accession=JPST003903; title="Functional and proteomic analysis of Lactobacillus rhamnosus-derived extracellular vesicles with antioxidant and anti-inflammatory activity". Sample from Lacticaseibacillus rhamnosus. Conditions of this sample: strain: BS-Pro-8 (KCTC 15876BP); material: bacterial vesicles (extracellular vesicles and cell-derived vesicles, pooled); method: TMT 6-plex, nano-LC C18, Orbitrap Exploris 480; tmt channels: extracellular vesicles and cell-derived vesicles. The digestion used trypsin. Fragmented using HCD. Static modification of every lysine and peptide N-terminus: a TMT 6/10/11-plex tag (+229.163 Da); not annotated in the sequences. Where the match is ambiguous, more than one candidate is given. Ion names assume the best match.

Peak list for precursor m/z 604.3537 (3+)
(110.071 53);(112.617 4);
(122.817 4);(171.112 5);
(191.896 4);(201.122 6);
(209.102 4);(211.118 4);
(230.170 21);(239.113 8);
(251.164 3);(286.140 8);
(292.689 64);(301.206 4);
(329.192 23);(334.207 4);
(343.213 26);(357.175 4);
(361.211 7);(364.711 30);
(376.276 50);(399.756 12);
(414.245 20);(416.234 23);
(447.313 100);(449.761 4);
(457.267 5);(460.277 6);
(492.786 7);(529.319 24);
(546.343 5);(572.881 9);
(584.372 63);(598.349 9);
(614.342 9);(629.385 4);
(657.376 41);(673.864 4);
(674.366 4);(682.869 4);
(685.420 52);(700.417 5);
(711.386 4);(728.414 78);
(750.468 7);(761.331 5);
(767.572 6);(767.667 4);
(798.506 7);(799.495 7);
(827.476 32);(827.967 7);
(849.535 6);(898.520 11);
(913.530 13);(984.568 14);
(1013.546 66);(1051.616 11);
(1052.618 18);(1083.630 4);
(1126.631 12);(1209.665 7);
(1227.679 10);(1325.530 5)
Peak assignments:
m/z 447.313: y2
m/z 728.414: b5
m/z 1013.546: b8
m/z 292.689: y3 2+
m/z 584.372: y3
m/z 110.071: immonium H
m/z 685.420: y4
m/z 376.276: y1
m/z 657.376: b4
m/z 827.476: b6
m/z 343.213: y4 2+
m/z 529.319: b3
m/z 416.234: b2
m/z 230.170: tag ion
m/z 984.568: y7
m/z 913.530: y6
m/z 399.756: y5 2+
m/z 1126.631: b9
m/z 898.520: b7
m/z 1227.679: b10
m/z 598.349: p-H2O 3+
m/z 239.113: TH internal
m/z 286.140: VAD internal
m/z 798.506: y5
m/z 1209.665: b10-H2O
m/z 492.786: y7 2+
m/z 171.112: AV internal
m/z 700.417: a5
m/z 457.267: y6 2+
m/z 209.102: HA internal
m/z 334.207: y4-H2O 2+
m/z 357.175: DIQ internal
m/z 674.366: b11-NH3 2+
m/z 1083.630: y8
m/z 211.118: TH-CO internal
m/z 711.386: b5-NH3
m/z 301.206: b1
m/z 673.864: b11-H2O 2+
m/z 682.869: b11 2+
m/z 629.385: a4
Rank 1: ADIQAVADITHAK [0.99]
Chemical formula: C74[13C]8H137N19[15N]2O24
Error: +2.1 ppm
Intensity explained: 81%
Bond coverage: 12 of 12
Observed mass: 1810.039 Da